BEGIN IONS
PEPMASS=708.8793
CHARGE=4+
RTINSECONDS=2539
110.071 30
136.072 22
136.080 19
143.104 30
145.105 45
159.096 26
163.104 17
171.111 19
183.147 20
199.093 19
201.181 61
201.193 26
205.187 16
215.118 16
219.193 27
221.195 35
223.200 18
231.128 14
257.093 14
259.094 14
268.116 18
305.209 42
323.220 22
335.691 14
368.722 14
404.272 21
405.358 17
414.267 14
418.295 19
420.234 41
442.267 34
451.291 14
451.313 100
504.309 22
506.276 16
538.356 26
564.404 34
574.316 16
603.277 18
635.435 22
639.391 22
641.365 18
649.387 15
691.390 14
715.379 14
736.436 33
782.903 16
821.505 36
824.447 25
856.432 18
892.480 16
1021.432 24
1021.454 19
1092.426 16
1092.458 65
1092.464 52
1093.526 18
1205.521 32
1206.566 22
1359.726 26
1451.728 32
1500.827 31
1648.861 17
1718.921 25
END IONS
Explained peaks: 305.21 tag ion, 368.72 y4++, 420.23 b1, 451.31 y1, 538.36 y2, 639.39 y3, 691.39 y10++, 736.44 y4, 782.90 b11++, 856.43 b5, 1451.73 b10
Best hit: (+304.21)-DM(+15.99)AAFNDRPIIFALSNPTSK(+304.21) (0.90)
Modifications: an iTRAQ 8-plex tag on the N-terminus, oxidation on M2 and an iTRAQ 8-plex tag on K20 | Mass error: -7.8 ppm | Explained intensity: 22% | Backbone bonds with an ion: 8 of 19 | From protein: Malic enzyme (ME1, A0ABI7X4M8) | Protein positions: 405-424 | Residues the ladder does not order: M2-F5, N6-I10, F12-N16

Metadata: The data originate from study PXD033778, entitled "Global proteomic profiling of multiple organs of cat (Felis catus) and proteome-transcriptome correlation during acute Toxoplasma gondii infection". Organism: Felis catus. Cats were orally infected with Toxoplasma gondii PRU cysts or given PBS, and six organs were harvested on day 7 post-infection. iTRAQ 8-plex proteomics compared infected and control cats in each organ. The peptides result from digestion with trypsin. The measurements were made on TripleTOF 5600.